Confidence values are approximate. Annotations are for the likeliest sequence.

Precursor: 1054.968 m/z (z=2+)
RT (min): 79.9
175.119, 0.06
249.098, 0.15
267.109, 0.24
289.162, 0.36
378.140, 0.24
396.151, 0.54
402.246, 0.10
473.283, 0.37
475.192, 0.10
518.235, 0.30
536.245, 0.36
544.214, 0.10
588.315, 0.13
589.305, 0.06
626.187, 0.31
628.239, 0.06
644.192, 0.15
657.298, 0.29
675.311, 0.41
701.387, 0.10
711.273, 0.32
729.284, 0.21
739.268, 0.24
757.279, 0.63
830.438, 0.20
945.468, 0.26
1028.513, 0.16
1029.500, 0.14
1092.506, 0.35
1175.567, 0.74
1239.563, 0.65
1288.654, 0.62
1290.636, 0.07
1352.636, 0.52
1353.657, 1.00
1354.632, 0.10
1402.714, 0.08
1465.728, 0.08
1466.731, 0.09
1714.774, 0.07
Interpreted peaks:
175.119  y1
289.162  y3
402.246  y4
473.283  y5
588.315  y6
701.387  y7
830.438  y8
945.468  y9
1092.506  y10
1239.563  y11
1352.636  y12
1465.728  y13
267.109  b2
396.151  b3
644.192  b5
757.279  b6
1175.567  y11-CH4SO
1288.654  y12-CH4SO
249.098  b2-H2O
378.140  b3-H2O
475.192  b4-H2O
626.187  b5-H2O
739.268  b6-H2O
729.284  a6
1466.731  y13 isotope
Interpretation: EHEPC(triox)IIFM(ox)DEIDAIGGR
Conf.: 90%
Molecular formula: C88H137N23O33S2; Calculated monoisotopic mass: 2107.9191 Da; Bond coverage: 14 of 17; From protein: AAA+ ATPase domain-containing protein (SMACR_00315, A0A8S9A1C7); Position in protein: 225-242; Organism: Sordaria macrospora; Measured neutral mass: 2107.921 Da; Stretches of unproven order: E1-H2, P4-C5

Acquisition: The sample originates from Sordaria macrospora. Sample conditions: strain: R19027 (wild type); genotype: wild type; genome: PRJNA391581; material: mycelium; time: 7 days; medium: BMM liquid medium; method: trypsin digestion, pH 8. The digestion used trypsin.